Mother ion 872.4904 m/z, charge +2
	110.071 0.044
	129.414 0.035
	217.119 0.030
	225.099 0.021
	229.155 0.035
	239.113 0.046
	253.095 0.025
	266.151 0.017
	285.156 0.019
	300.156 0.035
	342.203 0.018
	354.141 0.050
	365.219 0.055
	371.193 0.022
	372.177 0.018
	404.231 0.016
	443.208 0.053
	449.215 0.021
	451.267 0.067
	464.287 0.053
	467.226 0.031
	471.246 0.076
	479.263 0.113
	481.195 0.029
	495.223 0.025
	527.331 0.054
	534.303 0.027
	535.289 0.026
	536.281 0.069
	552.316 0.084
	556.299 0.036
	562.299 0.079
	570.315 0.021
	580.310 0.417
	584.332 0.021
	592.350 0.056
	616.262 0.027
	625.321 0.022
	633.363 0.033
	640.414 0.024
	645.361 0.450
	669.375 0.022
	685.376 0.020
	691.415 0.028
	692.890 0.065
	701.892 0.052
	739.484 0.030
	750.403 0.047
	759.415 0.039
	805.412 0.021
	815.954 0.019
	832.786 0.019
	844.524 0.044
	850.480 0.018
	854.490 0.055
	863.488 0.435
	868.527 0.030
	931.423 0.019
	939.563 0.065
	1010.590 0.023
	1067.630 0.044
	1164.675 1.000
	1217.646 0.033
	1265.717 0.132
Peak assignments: 110.07 = imm H | 225.10 = internal-DH-CO | 239.11 = internal-HT | 253.10 = internal-DH | 300.16 = internal-AEV | 342.20 = b3 | 354.14 = internal-DHT | 371.19 = internal-AAEV | 451.27 = a4 | 467.23 = internal-LDHT | 479.26 = b4 | 527.33 = y5 | 552.32 = a5 | 562.30 = b5-H2O | 580.31 = b5 | 633.36 = y13^2 | 640.41 = y6 | 692.89 = y14-H2O^2 | 701.89 = y14^2 | 739.48 = y7 | 750.40 = y15-H2O^2 | 759.42 = y15^2 | 805.41 = b8 | 815.95 = y16^2 | 863.49 = parent-H2O^2 | 868.53 = y8 | 939.56 = y9 | 1010.59 = y10 | 1067.63 = y11 | 1164.68 = y12 | 1217.65 = b12 | 1265.72 = y13
Peptide: ILDHTPGAAEVLPAIAR
Reliability: 0.99
Mods: none
Monoisotopic mass: 1742.9679 Da
Precursor error: -1.0 ppm
Backbone bonds with an ion: 12 of 16
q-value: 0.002
Neutral mass: 1742.966 Da
Order not fixed by the main ion series: P13-R17

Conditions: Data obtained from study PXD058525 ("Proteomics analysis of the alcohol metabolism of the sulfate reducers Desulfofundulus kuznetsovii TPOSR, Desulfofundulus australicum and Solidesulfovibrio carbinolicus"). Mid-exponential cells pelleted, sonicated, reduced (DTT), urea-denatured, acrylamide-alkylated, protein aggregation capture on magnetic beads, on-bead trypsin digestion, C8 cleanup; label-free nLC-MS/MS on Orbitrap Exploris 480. Conditions of this sample: organism: Desulfofundulus kuznetsovii; strain: TPOSR; material: cells; genotype: wild type; treatment: electron donor: lactate (control); dose: 20 mM; time: mid-exponential phase; setting: 55 °C. Protease: trypsin. Tandem mass spectra were obtained on Orbitrap Exploris 480 by means of HCD fragmentation.